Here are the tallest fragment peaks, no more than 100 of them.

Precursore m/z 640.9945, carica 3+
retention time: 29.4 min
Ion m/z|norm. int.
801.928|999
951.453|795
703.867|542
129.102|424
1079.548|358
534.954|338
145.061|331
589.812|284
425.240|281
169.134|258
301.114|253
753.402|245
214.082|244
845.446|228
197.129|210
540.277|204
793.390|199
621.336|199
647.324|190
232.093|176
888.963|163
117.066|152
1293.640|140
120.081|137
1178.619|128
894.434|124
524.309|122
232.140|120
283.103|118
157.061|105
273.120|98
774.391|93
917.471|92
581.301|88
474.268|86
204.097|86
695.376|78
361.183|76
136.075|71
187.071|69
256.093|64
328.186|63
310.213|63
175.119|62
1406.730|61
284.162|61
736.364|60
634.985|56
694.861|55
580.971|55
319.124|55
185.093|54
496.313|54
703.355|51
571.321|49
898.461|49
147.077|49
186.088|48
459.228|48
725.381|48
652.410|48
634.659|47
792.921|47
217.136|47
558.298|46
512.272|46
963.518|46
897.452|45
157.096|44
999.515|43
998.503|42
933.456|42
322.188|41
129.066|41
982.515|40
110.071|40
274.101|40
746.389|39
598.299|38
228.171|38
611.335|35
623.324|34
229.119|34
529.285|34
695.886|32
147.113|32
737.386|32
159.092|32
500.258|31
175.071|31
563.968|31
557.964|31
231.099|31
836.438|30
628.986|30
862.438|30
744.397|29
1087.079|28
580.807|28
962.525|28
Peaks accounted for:
801.928: y15 2+
951.453: y9
703.867: y13 2+
1079.548: y10
145.061: b2
589.812: y11 2+
425.240: internal-PVLD
169.134: internal-PV-CO
301.114: b4-H2O
753.402: y14 2+
214.082: b3-H2O
845.446: y16 2+
197.129: internal-PV
540.277: y10 2+
793.390: y7
621.336: y5
647.324: y12 2+
232.093: b3
888.963: y17 2+
117.066: a2
1293.640: y12
120.081: immonium F
1178.619: y11
894.434: y8
524.309: internal-PVLDV
232.140: y2
157.061: internal-SS-H2O
917.471: y18 2+
581.301: y11-NH3 2+
474.268: y4
204.097: a3
361.183: y3
187.071: internal-EG
328.186: internal-VLD
310.213: internal-PVL
175.119: y1
1406.730: y13
284.162: internal-SPV
736.364: y6
634.985: precursor-H2O 3+
694.861: y13-H2O 2+
319.124: b4
185.093: internal-SP
147.077: internal-SS-CO
792.921: y15-H2O 2+
157.096: internal-SP-CO
228.171: internal-VK
229.119: internal-LD
175.071: internal-SS
563.968: y16 3+
836.438: y16-H2O 2+
744.397: y14-H2O 2+
580.807: y11-H2O 2+
What it could be:
- SGSSPVLDVKGTGDFLEGR: secure
PTMs: none | Formula: C82H133N23O30 | Monoisotopic mass: 1919.9589 Da | Taxon: Akkermansia muciniphila | Neutral mass: 1919.962 Da | Order taken from the database: none

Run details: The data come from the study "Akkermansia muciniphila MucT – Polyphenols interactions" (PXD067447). Biological source: Akkermansia muciniphila ATCC BAA-835. The sample: strain: MucT (ATCC BAA-835); material: cells; medium: basal medium; treatment: vehicle control; time: 21 h. Cleavage enzyme: trypsin. Instrument used: Orbitrap Exploris 480. Fragmentation used: HCD.